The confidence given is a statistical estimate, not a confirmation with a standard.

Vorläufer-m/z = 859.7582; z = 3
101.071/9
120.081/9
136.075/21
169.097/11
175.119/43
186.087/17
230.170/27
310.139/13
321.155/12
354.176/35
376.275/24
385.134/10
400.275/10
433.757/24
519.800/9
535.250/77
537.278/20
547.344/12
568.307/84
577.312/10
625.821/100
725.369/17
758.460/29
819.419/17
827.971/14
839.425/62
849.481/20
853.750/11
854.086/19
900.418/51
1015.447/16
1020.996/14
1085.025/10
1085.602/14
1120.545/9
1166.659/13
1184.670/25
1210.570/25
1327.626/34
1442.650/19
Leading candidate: (tmt)-GLFYRPGDDAQLDFSEQAYR (0.99)
Modifications: a TMT 6/10/11-plex tag on the N-terminus | Theoretical neutral mass: 2576.2499 Da | Mass error: +1.1 ppm | Intensity explained: 67% | Bond coverage: 12 of 19 | Precursor neutral mass: 2576.253 Da | Residues whose order the peaks leave open: G1-L2, Y4-R5, P6-D8, A10-Q11, F14-E16
Fragment ions: y1 175.119, y4 537.278, y7 900.418, y8 1015.447, y11 1327.626, y12 1442.650, b2 400.275, b3 547.344, b5²⁺ 433.757, b8²⁺ 568.307, b9²⁺ 625.821, b11²⁺ 725.369, b13²⁺ 839.425, b16²⁺ 1020.996, b17²⁺ 1085.025, b18²⁺ 1120.545, y2-NH3 321.155, b5-NH3 849.481, precursor-H2O³⁺ 853.750, precursor-NH3³⁺ 854.086, internal PGDD 385.134, immonium Q 101.071, immonium F 120.081, immonium Y 136.075, tag ion 230.170

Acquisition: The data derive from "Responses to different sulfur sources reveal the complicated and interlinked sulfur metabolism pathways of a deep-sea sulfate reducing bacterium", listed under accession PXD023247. Sampled organism(s): Oceanidesulfovibrio marinus. Digestion protease: trypsin. The peptide ions were fragmented by HCD; the mass spectrometer was Q Exactive Plus.